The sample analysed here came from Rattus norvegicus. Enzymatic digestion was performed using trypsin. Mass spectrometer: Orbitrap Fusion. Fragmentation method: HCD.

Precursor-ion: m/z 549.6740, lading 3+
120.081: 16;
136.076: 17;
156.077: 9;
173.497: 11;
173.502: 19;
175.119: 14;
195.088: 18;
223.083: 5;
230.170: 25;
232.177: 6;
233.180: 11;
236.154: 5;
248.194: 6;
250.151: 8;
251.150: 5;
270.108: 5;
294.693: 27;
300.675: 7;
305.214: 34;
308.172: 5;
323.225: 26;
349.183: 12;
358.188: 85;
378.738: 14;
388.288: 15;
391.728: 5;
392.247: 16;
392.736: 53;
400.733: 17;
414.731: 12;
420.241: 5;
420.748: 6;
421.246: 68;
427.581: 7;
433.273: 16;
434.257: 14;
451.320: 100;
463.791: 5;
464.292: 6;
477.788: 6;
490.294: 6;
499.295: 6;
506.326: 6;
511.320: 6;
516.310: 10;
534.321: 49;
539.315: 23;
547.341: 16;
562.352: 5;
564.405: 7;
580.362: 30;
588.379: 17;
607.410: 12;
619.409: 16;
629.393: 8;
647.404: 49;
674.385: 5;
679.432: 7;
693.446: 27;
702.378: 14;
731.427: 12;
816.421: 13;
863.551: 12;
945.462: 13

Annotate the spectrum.
ion	m/z
y1	451.320
y2	580.362
y3	693.446
y5	863.551
b1	433.273
b2	534.321
b3	647.404
b4++	392.736
b5++	421.246
b6++	477.788
y2-H2O	562.352
b2-H2O	516.310
b3-H2O	629.393
a2	506.326
a3	619.409
internal-HG	195.088
internal-IH	251.150
internal-IHG	308.172
tag ion	305.214

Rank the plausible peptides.
  [TMTpro]-QTIHGILEK[TMTpro] (very strong)